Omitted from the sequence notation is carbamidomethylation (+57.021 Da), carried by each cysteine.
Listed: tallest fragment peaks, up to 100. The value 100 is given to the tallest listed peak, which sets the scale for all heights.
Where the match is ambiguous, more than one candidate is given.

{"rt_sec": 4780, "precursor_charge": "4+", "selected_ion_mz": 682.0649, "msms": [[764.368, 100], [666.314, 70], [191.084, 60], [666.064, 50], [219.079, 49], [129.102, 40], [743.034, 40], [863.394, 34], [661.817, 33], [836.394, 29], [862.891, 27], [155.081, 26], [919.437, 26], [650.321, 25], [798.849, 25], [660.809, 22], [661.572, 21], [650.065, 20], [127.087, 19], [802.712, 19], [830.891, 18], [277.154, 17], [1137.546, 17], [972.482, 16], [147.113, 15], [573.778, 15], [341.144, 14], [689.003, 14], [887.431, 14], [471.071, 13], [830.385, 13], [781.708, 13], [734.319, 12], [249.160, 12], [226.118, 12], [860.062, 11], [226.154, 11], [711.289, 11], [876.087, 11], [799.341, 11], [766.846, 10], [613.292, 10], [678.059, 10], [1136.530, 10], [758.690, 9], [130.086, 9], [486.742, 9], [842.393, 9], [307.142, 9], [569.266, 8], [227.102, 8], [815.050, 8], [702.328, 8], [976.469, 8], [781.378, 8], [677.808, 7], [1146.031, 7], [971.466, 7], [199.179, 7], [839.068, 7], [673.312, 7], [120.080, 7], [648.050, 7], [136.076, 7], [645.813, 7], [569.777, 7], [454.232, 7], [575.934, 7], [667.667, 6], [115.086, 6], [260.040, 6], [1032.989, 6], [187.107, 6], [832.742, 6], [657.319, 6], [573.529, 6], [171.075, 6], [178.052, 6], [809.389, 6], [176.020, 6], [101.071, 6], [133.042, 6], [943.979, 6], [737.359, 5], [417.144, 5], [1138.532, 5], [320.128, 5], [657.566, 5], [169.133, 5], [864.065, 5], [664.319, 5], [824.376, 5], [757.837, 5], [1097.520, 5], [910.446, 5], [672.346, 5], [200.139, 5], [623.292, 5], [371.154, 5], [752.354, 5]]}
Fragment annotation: 764.37 -> y(19)(3+), 666.31 -> p-64(4+) isotope, 191.08 -> a(2), 666.06 -> p-64(4+), 219.08 -> b(2), 129.10 -> y(1)-18, 863.39 -> y(14)(2+) isotope, 836.39 -> y(21)(3+), 862.89 -> y(14)(2+), 155.08 -> b(2)-64, 919.44 -> y(15)(2+), 798.85 -> y(13)(2+), 660.81 -> y(11)(2+), 802.71 -> y(20)(3+), 830.89 -> y(14)-64(2+), 1137.55 -> y(19)-17(2+), 147.11 -> y(1), 341.14 -> PEN internal, 689.00 -> y(17)(3+), 734.32 -> y(12)(2+), 860.06 -> y(22)(3+), 711.29 -> b(7)-64, 766.85 -> y(13)-64(2+), 613.29 -> y(15)(3+), 678.06 -> p-17(4+) isotope, 130.09 -> y(1)-17, 307.14 -> y(2), 702.33 -> y(12)-64(2+), 677.81 -> p-17(4+), 1146.03 -> y(19)(2+), 454.23 -> PENI internal, 1032.99 -> y(17)(2+), 101.07 -> imm Q, 133.04 -> imm C(cam), 417.14 -> b(4)-18, 320.13 -> b(3), 824.38 -> b(8)-64, 1097.52 -> y(18)(2+), 910.45 -> y(15)-18(2+), 371.15 -> b(4)-64
Best match: M(ox)ATDPENIIKEM(ox)PVCRQTGNTCK
Probability correct: 0.99
Other possibilities: -
Modifications: oxidation on M1 and oxidation on M12; Elemental formula: C109H185N33O40S4; Theoretical neutral mass: 2724.2339 Da; Share of listed intensity explained: 58%; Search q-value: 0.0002; Source protein: Synaptophysin (SYP, P08247); Location: 169-191; Species: Homo sapiens; Precursor neutral mass: 2724.230 Da

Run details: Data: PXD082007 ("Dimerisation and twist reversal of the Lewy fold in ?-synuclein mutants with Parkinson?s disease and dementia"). Organism(s): Homo sapiens. Conditions of this sample: material: brain; extract: sarkosyl-insoluble fraction; method: label-free LC-MS/MS, Q Exactive Plus. The digesting enzyme was trypsin. Which fragmentation method? HCD.